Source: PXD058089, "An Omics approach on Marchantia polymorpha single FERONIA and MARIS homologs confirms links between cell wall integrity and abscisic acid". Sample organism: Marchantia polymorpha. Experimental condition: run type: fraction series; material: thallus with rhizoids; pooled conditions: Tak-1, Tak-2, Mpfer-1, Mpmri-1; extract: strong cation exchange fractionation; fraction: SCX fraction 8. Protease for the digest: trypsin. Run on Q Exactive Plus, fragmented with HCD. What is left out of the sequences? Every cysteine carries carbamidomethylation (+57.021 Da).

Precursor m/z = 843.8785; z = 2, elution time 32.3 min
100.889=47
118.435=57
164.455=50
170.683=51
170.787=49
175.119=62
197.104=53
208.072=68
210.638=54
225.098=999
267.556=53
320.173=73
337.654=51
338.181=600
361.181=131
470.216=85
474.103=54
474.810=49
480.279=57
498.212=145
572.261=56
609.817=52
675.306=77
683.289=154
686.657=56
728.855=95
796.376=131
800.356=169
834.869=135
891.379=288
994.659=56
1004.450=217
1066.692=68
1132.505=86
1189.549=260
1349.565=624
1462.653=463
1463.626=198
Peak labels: 175.12 = y1, 197.10 = a2, 225.10 = b2, 320.17 = b3-H2O, 338.18 = b3, 361.18 = y3, 470.22 = a4, 498.21 = b4, 675.31 = y6, 683.29 = b6, 796.38 = b7, 800.36 = y14(2+), 834.87 = p-H2O(2+), 891.38 = y8, 1004.45 = y9, 1132.51 = y10, 1189.55 = y11, 1349.57 = y12, 1462.65 = y13
Putative peptide: SHLCGQLSEANEGER
Conf.: very strong
Also possible: n/a
Precursor error: -0.2 ppm; Taxon: Marchantia polymorpha